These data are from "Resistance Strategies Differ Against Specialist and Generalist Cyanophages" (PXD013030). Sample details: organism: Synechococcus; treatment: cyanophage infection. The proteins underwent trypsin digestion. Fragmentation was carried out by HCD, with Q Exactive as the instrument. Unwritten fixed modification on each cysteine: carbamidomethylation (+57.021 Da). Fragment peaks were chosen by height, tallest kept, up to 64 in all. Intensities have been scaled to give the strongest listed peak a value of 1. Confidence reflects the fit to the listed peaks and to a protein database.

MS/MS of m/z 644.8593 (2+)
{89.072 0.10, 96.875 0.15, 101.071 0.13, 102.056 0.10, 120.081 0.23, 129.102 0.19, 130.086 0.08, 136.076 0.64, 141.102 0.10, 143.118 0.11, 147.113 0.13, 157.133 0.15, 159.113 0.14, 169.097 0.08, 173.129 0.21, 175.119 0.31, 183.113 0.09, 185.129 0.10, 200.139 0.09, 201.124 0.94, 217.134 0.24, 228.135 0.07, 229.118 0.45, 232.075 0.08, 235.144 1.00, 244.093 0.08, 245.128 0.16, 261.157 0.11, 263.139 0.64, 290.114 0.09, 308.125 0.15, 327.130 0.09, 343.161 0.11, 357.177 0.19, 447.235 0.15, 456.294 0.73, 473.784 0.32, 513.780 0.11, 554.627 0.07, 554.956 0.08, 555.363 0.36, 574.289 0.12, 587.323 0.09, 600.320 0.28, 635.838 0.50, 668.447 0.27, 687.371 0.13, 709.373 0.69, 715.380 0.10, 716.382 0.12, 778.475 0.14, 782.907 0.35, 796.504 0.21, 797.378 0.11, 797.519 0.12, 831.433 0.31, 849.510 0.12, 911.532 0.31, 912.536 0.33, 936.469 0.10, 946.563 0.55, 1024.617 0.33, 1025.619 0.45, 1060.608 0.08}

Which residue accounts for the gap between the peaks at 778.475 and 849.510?
Observed 71.035, residue mass 71.037, matched to alanine (A).

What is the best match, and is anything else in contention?
DLNPAYELLLK, probability 99%

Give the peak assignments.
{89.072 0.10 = unassigned, 96.875 0.15 = unassigned, 101.071 0.13 = unassigned, 102.056 0.10 = immonium E, 120.081 0.23 = unassigned, 129.102 0.19 = y1-H2O, 130.086 0.08 = y1-NH3, 136.076 0.64 = immonium Y, 141.102 0.10 = unassigned, 143.118 0.11 = unassigned, 147.113 0.13 = y1, 157.133 0.15 = unassigned, 159.113 0.14 = unassigned, 169.097 0.08 = unassigned, 173.129 0.21 = unassigned, 175.119 0.31 = unassigned, 183.113 0.09 = unassigned, 185.129 0.10 = unassigned, 200.139 0.09 = unassigned, 201.124 0.94 = a2, 217.134 0.24 = unassigned, 228.135 0.07 = unassigned, 229.118 0.45 = b2, 232.075 0.08 = unassigned, 235.144 1.00 = unassigned, 244.093 0.08 = unassigned, 245.128 0.16 = unassigned, 261.157 0.11 = unassigned, 263.139 0.64 = unassigned, 290.114 0.09 = unassigned, 308.125 0.15 = unassigned, 327.130 0.09 = unassigned, 343.161 0.11 = b3, 357.177 0.19 = unassigned, 447.235 0.15 = unassigned, 456.294 0.73 = unassigned, 473.784 0.32 = y8++, 513.780 0.11 = unassigned, 554.627 0.07 = unassigned, 554.956 0.08 = unassigned, 555.363 0.36 = unassigned, 574.289 0.12 = int(PAYEL), 587.323 0.09 = unassigned, 600.320 0.28 = unassigned, 635.838 0.50 = unassigned, 668.447 0.27 = unassigned, 687.371 0.13 = int(PAYELL), 709.373 0.69 = unassigned, 715.380 0.10 = unassigned, 716.382 0.12 = unassigned, 778.475 0.14 = y6, 782.907 0.35 = unassigned, 796.504 0.21 = unassigned, 797.378 0.11 = unassigned, 797.519 0.12 = unassigned, 831.433 0.31 = unassigned, 849.510 0.12 = y7, 911.532 0.31 = unassigned, 912.536 0.33 = unassigned, 936.469 0.10 = unassigned, 946.563 0.55 = y8, 1024.617 0.33 = unassigned, 1025.619 0.45 = unassigned, 1060.608 0.08 = y9}
Further peaks fit a co-eluting peptide: YVLDQLVPALR, 2+, precursor 643.88. Ions: y1 175.119, b2 263.139, y4 456.294, y5 555.363, y6 668.447, y7 796.504, y8 911.532, y9 1024.617